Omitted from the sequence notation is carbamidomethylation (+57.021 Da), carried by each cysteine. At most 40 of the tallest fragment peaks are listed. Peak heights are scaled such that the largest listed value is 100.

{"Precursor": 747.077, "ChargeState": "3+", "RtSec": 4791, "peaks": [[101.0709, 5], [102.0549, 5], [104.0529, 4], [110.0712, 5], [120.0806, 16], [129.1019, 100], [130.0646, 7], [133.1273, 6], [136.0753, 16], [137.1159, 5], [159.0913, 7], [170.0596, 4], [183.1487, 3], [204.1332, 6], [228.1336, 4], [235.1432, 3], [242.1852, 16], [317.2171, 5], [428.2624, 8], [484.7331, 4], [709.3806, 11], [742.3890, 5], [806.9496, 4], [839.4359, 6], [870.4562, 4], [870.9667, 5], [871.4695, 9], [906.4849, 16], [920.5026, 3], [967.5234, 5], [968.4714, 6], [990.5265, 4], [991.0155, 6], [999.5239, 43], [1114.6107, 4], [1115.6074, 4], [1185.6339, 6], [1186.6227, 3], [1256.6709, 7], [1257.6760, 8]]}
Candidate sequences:
  IKWAEELIAAFKEHQQLGK [0.99]
PTMs: none
Chemical formula: C104H163N27O28
Calculated mass: 2238.2161 Da
Explained intensity: 77%
Cleavages seen: 10 of 18
Source protein: Citramalyl-CoA lyase, mitochondrial (CLYBL, Q8N0X4)
Position in protein: 291-309
Order not shown by the fragments: E5-I8, A10-F11, E13-Q16, G18-K19
Matched peaks: {"y(2)": 204.1332, "y(3)": 317.2171, "y(7)": 839.4359, "y(8)": 967.5234, "y(10)": 1185.6339, "y(11)": 1256.6709, "y(15)++": 870.9667, "y(16)++": 906.4849, "y(17)++": 999.5239, "y(18)+++": 709.3806, "b(2)": 242.1852, "b(3)": 428.2624, "y(1)-H2O": 129.1019, "y(17)-H2O++": 990.5265, "y(17)-NH3++": 991.0155, "Q immonium": 101.0709, "E immonium": 102.0549, "H immonium": 110.0712, "F immonium": 120.0806, "W immonium": 159.0913, "y(15)++ isotope": 871.4695, "y(11) isotope": 1257.6760}

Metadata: The sample under study is from Homo sapiens. Experimental condition: extract: whole proteome; method: triplex SILAC (light/medium/heavy), basic reversed-phase fractionation, Q Exactive; silac mix: light lenalidomide 1 uM, medium lenalidomide 10 uM, heavy DMSO; fraction: 11. Proteolysis was carried out with trypsin. The method of fragmentation was HCD.